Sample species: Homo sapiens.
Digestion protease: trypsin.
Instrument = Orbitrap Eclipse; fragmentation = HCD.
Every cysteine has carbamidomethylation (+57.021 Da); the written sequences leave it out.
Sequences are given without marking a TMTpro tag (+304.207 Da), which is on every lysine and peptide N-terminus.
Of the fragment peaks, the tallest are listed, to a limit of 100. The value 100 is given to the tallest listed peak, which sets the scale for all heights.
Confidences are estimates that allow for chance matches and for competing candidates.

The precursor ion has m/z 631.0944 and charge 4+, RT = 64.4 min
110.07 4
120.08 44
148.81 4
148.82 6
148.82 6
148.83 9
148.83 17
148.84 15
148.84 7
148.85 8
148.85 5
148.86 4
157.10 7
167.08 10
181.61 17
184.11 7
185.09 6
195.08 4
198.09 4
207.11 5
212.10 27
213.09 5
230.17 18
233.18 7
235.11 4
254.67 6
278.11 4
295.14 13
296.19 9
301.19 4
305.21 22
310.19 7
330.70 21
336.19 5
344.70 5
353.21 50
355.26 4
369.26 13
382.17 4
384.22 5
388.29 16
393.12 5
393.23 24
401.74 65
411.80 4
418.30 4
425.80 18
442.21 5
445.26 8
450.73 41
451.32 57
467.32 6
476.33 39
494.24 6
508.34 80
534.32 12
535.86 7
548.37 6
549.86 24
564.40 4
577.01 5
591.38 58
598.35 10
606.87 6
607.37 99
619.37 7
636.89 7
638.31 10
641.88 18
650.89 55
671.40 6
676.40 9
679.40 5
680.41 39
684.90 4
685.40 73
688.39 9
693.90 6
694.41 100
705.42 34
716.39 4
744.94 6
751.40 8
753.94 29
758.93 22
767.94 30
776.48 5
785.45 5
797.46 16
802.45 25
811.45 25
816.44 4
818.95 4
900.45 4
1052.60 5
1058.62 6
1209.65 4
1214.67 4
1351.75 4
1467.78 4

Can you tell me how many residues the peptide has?
The peptide is 14 residues long.

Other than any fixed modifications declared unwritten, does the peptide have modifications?
Yes: phosphorylation on T12.

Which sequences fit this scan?
  KLTFDSSFSPNT[Phospho]GK	very high, 99%

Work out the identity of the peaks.
694.41 b(7)++ | 607.37 b(5)++ | 508.34 y(2)+ | 685.40 b(7)-H2O++ | 401.74 y(5)-H3PO4++ | 591.38 y(3)-H3PO4+ | 451.32 y(1)+ | 650.89 b(6)++ | 353.21 y(4)-H3PO4++ | 120.08 Imm-F | 450.73 y(5)++ | 476.33 b(3)++ | 705.42 y(4)-H3PO4+ | 767.94 b(8)++ | 212.10 int(PN) | 811.45 b(9)++ | 802.45 b(9)-H2O++ | 549.86 b(4)++ | 758.93 b(8)-H2O++ | 305.21 cleaved tag | 425.80 b(2)++ | 641.88 b(6)-H2O++ | 369.26 b(1)++ | 167.08 int(SP-H2O) | 296.19 y(3)-H3PO4++ | 445.26 y(6)-H3PO4++ | 157.10 int(SP-CO) | 184.11 int(PN-CO) | 494.24 y(6)++ | 254.67 y(2)++ | 185.09 int(SP) | 467.32 b(3)-H2O++ | 442.21 y(5)-NH3++ | 393.12 int(PNT[Phospho]) | 207.11 int(SF-CO) | 900.45 y(5)+ | 235.11 int(SF)